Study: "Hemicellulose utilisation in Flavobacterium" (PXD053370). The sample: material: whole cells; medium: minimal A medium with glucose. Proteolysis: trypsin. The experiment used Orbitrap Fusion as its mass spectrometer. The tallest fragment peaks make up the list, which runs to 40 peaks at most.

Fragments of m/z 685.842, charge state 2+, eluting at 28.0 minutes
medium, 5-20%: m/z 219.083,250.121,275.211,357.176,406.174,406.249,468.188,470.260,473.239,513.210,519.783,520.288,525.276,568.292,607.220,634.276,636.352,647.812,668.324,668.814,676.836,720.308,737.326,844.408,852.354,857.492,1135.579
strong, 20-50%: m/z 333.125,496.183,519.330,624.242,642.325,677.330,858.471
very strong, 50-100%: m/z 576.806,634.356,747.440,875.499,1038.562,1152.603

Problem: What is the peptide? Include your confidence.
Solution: SMNYQLDLMKK [99%]

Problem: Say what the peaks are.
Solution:
- 406.249: y3
- 519.330: y4
- 634.356: y5
- 747.440: y6
- 875.499: y7
- 1038.562: y8
- 519.783: y8 2+
- 1152.603: y9
- 576.806: y9 2+
- 642.325: y10 2+
- 333.125: b3
- 496.183: b4
- 624.242: b5
- 737.326: b6
- 852.354: b7
- 857.492: y7-H2O
- 858.471: y7-NH3
- 1135.579: y9-NH3
- 568.292: y9-NH3 2+
- 607.220: b5-NH3
- 468.188: a4
- 676.836: precursor-H2O 2+
- 677.330: precursor-NH3 2+
- 357.176: internal-QLD
- 406.174: internal-NYQ
- 470.260: internal-QLDL
- 473.239: internal-LDLM
- 520.288: y8 2+ isotope

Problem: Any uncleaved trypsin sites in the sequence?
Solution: 1, after K10.